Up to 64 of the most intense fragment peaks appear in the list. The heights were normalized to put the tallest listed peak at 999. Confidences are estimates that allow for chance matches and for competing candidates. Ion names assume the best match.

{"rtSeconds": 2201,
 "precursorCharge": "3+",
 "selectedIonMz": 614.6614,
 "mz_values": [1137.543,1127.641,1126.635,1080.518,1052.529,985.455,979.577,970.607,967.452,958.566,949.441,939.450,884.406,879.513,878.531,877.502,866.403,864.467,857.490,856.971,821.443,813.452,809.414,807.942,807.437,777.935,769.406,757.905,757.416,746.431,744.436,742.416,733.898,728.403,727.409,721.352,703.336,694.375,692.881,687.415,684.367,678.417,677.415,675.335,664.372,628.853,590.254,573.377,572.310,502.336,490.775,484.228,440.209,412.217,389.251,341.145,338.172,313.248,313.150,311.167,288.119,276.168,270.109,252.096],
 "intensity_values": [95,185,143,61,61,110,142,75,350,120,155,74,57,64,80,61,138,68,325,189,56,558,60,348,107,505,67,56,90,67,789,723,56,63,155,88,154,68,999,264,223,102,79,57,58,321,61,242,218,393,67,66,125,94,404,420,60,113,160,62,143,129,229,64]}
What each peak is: -
Best match: unidentified
Observed mass: 1840.962 Da

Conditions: The sample under study is from Myxococcus xanthus. Proteolysis was carried out with trypsin. Setup: Orbitrap Exploris 480, HCD.